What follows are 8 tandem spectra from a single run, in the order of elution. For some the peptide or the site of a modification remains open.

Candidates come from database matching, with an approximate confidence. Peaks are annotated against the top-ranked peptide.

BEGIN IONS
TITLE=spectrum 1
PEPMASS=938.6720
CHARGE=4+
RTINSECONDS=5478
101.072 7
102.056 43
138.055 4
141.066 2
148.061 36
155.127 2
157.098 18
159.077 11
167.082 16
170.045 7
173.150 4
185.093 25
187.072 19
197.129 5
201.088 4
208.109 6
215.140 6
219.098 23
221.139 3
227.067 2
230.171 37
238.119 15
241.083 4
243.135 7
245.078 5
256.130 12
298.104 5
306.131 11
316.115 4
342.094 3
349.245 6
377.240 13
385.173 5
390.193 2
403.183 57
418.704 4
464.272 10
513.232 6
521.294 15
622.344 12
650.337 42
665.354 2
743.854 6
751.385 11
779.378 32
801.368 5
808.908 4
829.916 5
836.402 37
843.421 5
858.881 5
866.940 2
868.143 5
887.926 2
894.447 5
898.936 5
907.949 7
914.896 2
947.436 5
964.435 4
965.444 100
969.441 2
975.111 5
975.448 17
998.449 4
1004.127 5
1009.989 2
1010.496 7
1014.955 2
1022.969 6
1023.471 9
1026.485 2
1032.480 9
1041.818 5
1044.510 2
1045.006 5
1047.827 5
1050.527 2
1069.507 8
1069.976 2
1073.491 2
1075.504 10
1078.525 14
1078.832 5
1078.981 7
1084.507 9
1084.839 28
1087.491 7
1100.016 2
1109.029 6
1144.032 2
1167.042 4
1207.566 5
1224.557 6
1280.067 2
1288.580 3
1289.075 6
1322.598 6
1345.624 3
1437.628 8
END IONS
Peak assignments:
  965.444 b7
  403.183 y4
  102.056 imm E
  650.337 b4
  230.171 tag ion
  836.402 b6
  148.061 y1
  779.378 b5
  185.093 int(PS)
  219.098 y2
  187.072 int(GE)
  157.098 int(PS-CO)
  167.082 int(PS-H2O)
  238.119 int(PSA-H2O)
  521.294 b3
  1078.525 b8
  377.240 b1
  256.130 int(PSA)
  622.344 a4
  159.077 int(GT)
  751.385 a5
  306.131 y3
  464.272 b2
  1437.628 b11
  243.135 int(EI)
  101.072 imm Q
  513.232 y5-H2O
  1322.598 b10
  1109.029 y18-H3PO4²⁺
  215.140 int(EI-CO)
  1289.075 y21-H3PO4²⁺ M+1
  349.245 a1
  1207.566 b9
  385.173 y4-H2O
  298.104 int(GEE-H2O)
  947.436 b7-H2O
  245.078 int(ED)
  1045.006 y17-H3PO4²⁺ M+1
  316.115 int(GEE)
  201.088 y2-H2O
  1288.580 y21-H3PO4²⁺
  227.067 int(ED-H2O)
  1009.989 y16²⁺
  141.066 int(GT-H2O)
  1050.527 a8
  1044.510 y17-H3PO4²⁺
Putative peptide: [TMT6plex]-FSGEEGEIEDDES[Phospho]GTENREEK[TMT6plex]DSLQPSAE
ID confidence: toss-up
Next best: [TMT6plex]-FSGEEGEIEDDESGTENREEK[TMT6plex]DS[Phospho]LQPSAE (long shot); [TMT6plex]-FSGEEGEIEDDESGT[Phospho]ENREEK[TMT6plex]DSLQPSAE (long shot)
Localization is not certain.
Taxon: Mus musculus

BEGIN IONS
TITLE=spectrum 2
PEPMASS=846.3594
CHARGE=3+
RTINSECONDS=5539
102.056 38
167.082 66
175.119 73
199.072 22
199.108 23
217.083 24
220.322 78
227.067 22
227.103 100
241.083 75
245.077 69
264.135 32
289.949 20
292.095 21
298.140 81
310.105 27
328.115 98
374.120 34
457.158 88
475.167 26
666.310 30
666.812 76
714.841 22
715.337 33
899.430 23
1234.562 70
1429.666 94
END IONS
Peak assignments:
  457.158 b4-H2O
  298.140 int(PEA)
  241.083 b2-H2O
  175.119 y1
  1234.562 y10
  102.056 a1
  374.120 b3
  715.337 y12²⁺ M+1
  666.310 y11²⁺
  475.167 b4
  714.841 y12²⁺
Putative peptide: [Acetyl]-SEDTVPEAAS[Phospho]PPPSQGQHYFDR
ID confidence: very likely
Taxon: Mus musculus

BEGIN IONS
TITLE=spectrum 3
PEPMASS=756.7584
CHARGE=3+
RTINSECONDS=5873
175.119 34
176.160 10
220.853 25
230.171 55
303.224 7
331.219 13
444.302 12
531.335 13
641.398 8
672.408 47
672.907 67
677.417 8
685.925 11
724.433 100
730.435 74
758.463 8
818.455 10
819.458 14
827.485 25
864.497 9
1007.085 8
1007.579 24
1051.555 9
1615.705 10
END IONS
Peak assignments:
  672.907 y10²⁺ M+1
  230.171 tag ion
  672.408 y10²⁺
  175.119 y1
  827.485 b6-H3PO4
  531.335 b3
  331.219 b1
  444.302 b2
  818.455 y7
  758.463 b5
  641.398 b8-H3PO4²⁺
  303.224 a1
Putative peptide: [TMT6plex]-TISINS[Phospho]PK[TMT6plex]APAFQTVR
ID confidence: near certain
Taxon: Mus musculus

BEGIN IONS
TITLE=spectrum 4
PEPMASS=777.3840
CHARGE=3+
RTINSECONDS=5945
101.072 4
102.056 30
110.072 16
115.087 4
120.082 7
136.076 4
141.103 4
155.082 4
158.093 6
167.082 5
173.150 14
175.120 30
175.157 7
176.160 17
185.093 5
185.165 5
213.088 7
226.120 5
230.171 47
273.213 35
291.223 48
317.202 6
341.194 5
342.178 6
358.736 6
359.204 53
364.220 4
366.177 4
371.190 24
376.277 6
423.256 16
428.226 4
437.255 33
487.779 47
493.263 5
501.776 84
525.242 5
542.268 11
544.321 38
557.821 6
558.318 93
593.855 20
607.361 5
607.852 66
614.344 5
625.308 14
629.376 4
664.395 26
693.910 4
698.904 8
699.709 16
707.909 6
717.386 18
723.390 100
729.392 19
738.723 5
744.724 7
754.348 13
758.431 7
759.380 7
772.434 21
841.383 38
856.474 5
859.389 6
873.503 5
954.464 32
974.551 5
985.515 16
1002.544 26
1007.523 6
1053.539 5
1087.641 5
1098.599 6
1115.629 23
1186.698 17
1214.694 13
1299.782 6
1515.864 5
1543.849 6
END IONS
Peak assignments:
  558.318 b8²⁺
  501.776 b7²⁺
  607.852 b9²⁺
  359.204 y3
  230.171 tag ion
  841.383 y14-H2O²⁺
  437.255 b6²⁺
  175.120 y1
  102.056 imm E
  1002.544 b7
  664.395 b10²⁺
  1115.629 b8
  772.434 b12²⁺
  1186.698 a9
  985.515 b7-NH3
  1214.694 b9
  542.268 y5-H3PO4
  698.904 b11-H2O²⁺
  744.724 precursor-H3PO4³⁺
  1098.599 b8-NH3
  342.178 y3-NH3
  707.909 b11²⁺
  317.202 b1
  1543.849 b12
  158.093 y1-NH3
  167.082 int(PS-H2O)
  856.474 b6-NH3
  614.344 b4-NH3
  341.194 y3-H2O
  493.263 b7-NH3²⁺
  873.503 b6
  185.093 int(PS)
  1515.864 a12
  974.551 a7
  364.220 b5-NH3²⁺
  428.226 y4-H3PO4
Putative peptide: [TMT6plex]-SRTGLEELVLSEM[Oxidation]NS[Phospho]PSR
ID confidence: near certain
Taxon: Mus musculus

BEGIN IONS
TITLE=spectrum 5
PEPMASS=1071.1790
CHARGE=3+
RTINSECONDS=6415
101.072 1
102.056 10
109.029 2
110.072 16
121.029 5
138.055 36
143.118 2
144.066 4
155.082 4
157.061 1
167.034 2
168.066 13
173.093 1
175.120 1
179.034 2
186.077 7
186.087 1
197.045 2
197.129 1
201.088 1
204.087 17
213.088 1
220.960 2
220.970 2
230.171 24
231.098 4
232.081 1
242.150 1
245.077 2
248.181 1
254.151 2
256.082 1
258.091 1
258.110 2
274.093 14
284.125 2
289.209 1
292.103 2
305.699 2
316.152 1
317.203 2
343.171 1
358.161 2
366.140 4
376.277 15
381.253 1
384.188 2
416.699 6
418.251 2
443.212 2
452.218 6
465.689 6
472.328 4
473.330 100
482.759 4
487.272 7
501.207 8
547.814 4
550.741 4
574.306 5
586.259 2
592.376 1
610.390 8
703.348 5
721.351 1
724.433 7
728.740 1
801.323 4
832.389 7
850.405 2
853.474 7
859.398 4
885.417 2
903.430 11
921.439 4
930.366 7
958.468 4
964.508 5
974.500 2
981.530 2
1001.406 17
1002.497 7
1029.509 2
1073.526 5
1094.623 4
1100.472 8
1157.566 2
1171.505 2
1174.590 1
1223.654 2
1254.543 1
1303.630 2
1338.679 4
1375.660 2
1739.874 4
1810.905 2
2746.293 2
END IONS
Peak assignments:
  473.330 y2
  230.171 tag ion
  1001.406 b7
  110.072 imm H
  376.277 y1
  903.430 b7-H3PO4
  102.056 imm E
  610.390 y3
  1100.472 b8
  930.366 b6
  1002.497 b8-H3PO4
  853.474 y5
  724.433 y4
  487.272 b3-H3PO4
  832.389 b6-H3PO4
  703.348 b5-H3PO4
  574.306 b4-H3PO4
  1073.526 b9-H3PO4
  964.508 y6-NH3
  801.323 b5
  1338.679 y9
  482.759 y6-NH3²⁺
  1739.874 y14
  547.814 y7²⁺
  1094.623 y7
  155.082 int(AT-H2O)
  231.098 int(TE)
  981.530 y6
  1171.505 b9
  245.077 int(DE)
  317.203 b1
  358.161 int(LDE)
  258.110 int(QE)
  1303.630 b11-H3PO4
  418.251 b2
  1810.905 y15
  305.699 y3²⁺
  1223.654 y8
  1254.543 b10-H2O
  1174.590 b10-H3PO4
  592.376 y3-H2O
  173.093 int(AT)
  289.209 a1
  213.088 int(TE-H2O)
  316.152 int(SLD)
  186.087 int(AGG)
  201.088 int(EA)
  101.072 imm Q
  242.150 int(LQ)
Putative peptide: [TMT6plex]-STS[Phospho]SEEAVATEAGGSSLDELQENHPK[TMT6plex]
ID confidence: likely
Next best: [TMT6plex]-STSS[Phospho]EEAVATEAGGSSLDELQENHPK[TMT6plex] (long shot)
Localization is not certain.
Taxon: Mus musculus

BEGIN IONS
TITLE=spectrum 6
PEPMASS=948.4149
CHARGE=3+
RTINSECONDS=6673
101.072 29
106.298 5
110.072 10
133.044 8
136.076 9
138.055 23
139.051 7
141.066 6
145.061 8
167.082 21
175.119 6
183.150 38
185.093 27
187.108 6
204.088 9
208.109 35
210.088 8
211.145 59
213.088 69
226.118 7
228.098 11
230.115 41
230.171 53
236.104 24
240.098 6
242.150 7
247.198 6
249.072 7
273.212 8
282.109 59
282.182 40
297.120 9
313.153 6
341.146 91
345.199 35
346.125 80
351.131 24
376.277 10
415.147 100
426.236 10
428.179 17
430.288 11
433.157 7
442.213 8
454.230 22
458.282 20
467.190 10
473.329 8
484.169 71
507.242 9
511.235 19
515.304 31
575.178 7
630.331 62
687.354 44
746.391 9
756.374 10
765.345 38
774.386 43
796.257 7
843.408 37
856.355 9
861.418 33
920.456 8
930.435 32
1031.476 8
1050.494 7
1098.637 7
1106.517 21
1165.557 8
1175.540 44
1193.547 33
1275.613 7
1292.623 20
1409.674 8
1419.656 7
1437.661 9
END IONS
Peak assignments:
  415.147 y4-H3PO4
  341.146 int(PDQ)
  346.125 y3
  630.331 b4
  230.171 tag ion
  1175.540 b11-H2O
  687.354 b5
  774.386 b6
  282.182 int(PLA)
  843.408 b7-H2O
  345.199 b1
  1193.547 b11
  861.418 b7
  930.435 b8-H2O
  515.304 b3
  101.072 imm Q
  454.230 int(PDQL)
  1106.517 b10
  458.282 b2
  1292.623 b12
  428.179 int(SPDQ)
  430.288 a2
  756.374 b6-H2O
  746.391 a6
  856.355 y8-H3PO4
  1165.557 a11
  133.044 imm C(cam)
  442.213 int(PLAC[Carbamidomethyl])
  575.178 y5-H3PO4
  249.072 y2
Putative peptide: [TMT6plex]-DLGDGSSSTGSVGSPDQLPLAC[Carbamidomethyl]S[Phospho]PDD
ID confidence: likely
Next best: [TMT6plex]-DLGDGSSSTGSVGS[Phospho]PDQLPLAC[Carbamidomethyl]SPDD (long shot)
Localization is not certain.
Taxon: Mus musculus

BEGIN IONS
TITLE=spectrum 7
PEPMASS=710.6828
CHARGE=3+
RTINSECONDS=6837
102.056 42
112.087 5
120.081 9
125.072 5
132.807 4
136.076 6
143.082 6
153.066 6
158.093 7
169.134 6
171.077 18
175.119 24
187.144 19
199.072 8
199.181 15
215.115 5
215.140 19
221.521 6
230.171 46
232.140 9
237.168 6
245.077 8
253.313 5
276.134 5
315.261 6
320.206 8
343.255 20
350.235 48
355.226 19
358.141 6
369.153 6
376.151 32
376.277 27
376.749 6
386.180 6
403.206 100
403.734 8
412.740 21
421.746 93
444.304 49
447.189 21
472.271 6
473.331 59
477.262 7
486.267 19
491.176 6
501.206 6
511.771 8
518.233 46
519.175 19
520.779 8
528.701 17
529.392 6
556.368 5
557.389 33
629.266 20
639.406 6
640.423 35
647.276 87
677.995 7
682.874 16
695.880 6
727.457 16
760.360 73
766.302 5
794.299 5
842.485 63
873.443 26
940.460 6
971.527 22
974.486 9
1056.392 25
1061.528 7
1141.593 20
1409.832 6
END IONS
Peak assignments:
  403.206 y4
  647.276 y6
  760.360 y7
  842.485 b6-H3PO4
  444.304 b2
  230.171 tag ion
  518.233 y5
  102.056 imm E
  640.423 b4-H3PO4
  557.389 b3
  873.443 y8
  175.119 y1
  971.527 b7-H3PO4
  629.266 y6-H2O
  343.255 b1
  215.140 int(TL)
  187.144 int(TL-CO)
  727.457 b5-H3PO4
  974.486 y9
  232.140 y2
  245.077 int(DE)
  1061.528 y10
  158.093 y1-NH3
  529.392 a3
  386.180 y4-NH3
  501.206 y5-NH3
  315.261 a1
  940.460 b6
  112.087 imm R-NH3
  215.115 y2-NH3
Putative peptide: [TMT6plex]-LTLT[Phospho]SDESTLIEDGNGR
ID confidence: toss-up
Next best: [TMT6plex]-LTLTS[Phospho]DESTLIEDGNGR (toss-up)
Localization is not certain.
Taxon: Mus musculus

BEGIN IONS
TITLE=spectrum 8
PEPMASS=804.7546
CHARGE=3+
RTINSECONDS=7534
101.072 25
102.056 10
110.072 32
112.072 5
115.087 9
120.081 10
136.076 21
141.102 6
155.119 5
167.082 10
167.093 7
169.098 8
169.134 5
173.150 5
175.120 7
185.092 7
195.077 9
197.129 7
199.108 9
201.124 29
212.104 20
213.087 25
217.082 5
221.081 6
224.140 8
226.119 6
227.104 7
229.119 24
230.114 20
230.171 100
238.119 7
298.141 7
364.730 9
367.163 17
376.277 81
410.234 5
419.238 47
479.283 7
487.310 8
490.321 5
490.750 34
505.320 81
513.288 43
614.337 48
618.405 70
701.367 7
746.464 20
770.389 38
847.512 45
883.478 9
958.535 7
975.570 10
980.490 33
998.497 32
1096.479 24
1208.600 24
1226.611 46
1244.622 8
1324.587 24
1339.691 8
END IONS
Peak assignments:
  230.171 tag ion
  505.320 y2
  376.277 y1
  618.405 y3
  614.337 b4
  1226.611 b10-H3PO4
  847.512 y5
  513.288 b3
  770.389 b6-H3PO4
  998.497 b8-H3PO4
  201.124 int(LD-CO)
  101.072 imm Q
  229.119 int(LD)
  1096.479 b8
  1324.587 b10
  746.464 y4
  230.114 int(QT)
  212.104 int(QT-H2O)
  102.056 imm E
  975.570 y6
  883.478 b7-H3PO4
  364.730 y4-H2O²⁺
  199.108 int(PE-CO)
  1339.691 b11-H3PO4
  487.310 y2-H2O
  227.104 int(PE)
  479.283 y6-H2O²⁺
  701.367 b5
  958.535 y6-NH3
Putative peptide: [TMT6plex]-GPETSS[Phospho]LDLDIQTQLEK[TMT6plex]
ID confidence: very likely
Next best: [TMT6plex]-GPETS[Phospho]SLDLDIQTQLEK[TMT6plex] (long shot)
Localization is not certain.
Taxon: Mus musculus

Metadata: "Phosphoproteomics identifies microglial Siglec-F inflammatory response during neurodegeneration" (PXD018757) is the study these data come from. Derived from Mus musculus. The sample: method: TMT labelled, phosphopeptide enrichment, LC-MS/MS. Cleavage enzyme: trypsin. Fragmentation type: HCD.